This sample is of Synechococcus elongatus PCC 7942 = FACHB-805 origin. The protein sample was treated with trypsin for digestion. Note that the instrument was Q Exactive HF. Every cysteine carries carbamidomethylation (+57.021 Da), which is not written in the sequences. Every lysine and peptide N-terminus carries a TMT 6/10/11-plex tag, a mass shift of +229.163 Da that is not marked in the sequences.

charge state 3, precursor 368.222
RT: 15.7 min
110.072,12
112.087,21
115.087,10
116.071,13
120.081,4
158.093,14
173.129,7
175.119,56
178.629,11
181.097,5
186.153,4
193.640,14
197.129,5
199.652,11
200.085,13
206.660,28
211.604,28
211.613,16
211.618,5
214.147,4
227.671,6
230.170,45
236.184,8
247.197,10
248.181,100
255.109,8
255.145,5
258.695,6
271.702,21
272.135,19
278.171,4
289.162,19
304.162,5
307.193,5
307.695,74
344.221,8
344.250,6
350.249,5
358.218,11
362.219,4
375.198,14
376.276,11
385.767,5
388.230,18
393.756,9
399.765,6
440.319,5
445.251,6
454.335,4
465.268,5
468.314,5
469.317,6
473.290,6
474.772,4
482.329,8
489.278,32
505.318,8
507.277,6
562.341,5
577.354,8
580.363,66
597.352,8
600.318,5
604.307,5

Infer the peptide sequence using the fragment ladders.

With m/z 368.222 and charge 3+, the precursor has a neutral mass of 1101.644 Da.

y ladder from the C-terminus, baseline water + proton = 19.018:
y1 175.119: +156.101 = R
y2 289.162: +114.043 = N
y3 388.230: +99.068 = V
y4 489.278: +101.048 = T
y5 604.307: +115.029 = D
Last y ion to whole peptide (MH+): 498.34 = a gap that may be L/I + R, after taking off the terminal +229.16 (this step gives no order)

These steps get as far as <gap 498.34>DTVNR, leaving the gaps open.

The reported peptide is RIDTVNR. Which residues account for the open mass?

- [TMT6plex]-RI: calculated 498.348, observed 498.34
Whole peptide: calculated 1101.646 Da, measured 1101.644.

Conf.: firm
Peak identities:
immonium R-NH3: 112.087
y1-NH3: 158.093
y1: 175.119
b1 2+: 193.640
whole tag: 230.170
y2-NH3: 272.135
y2: 289.162
b3 2+: 307.695
b4 2+: 358.218
prec-H2O 3+: 362.219
y3: 388.230
b2-NH3: 482.329
y4: 489.278
b3-NH3: 597.352
y5: 604.307